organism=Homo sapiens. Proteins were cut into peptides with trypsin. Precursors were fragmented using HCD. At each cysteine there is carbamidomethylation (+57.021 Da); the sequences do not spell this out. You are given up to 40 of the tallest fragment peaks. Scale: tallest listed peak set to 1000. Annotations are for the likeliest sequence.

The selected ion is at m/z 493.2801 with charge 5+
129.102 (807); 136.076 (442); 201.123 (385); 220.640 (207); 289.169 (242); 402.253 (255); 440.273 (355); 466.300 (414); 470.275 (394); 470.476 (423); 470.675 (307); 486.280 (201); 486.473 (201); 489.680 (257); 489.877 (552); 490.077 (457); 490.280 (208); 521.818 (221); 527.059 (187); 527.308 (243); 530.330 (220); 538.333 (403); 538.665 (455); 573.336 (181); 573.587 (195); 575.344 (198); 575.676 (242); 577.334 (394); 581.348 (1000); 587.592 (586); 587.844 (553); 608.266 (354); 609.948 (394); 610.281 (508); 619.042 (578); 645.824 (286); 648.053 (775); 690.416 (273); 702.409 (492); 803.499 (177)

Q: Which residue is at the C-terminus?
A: Lysine, K.

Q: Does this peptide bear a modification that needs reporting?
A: No modification to report.

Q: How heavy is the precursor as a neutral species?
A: M = (m/z − 1.00728) × 5 = 2461.364 Da.

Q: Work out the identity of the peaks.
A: 440.273 y3 | 220.640 y3(2+) | 577.334 y4 | 289.169 y4(2+) | 690.416 y5 | 803.499 y6 | 402.253 y6(2+) | 466.300 y7(2+) | 530.330 y8(2+) | 538.333 y13(3+) | 581.348 y14(3+) | 619.042 y15(3+) | 648.053 y16(3+) | 702.409 y17(3+) | 470.275 y20(5+) | 608.266 b6 | 645.824 b12(2+) | 129.102 y1-18 | 521.818 y8-17(2+) | 489.680 precursor-18(5+) | 489.877 precursor-17(5+) | 201.123 int. SL | 136.076 immonium Y | 470.476 y20(5+) 13C | 470.675 y20(5+) 13C2 | 490.077 precursor-17(5+) 13C | 490.280 precursor-17(5+) 13C2 | 538.665 y13(3+) 13C

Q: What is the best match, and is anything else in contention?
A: DGGKYSLEQRGVLQKLIHHRK
Match probability: 0.99
Could also be: none close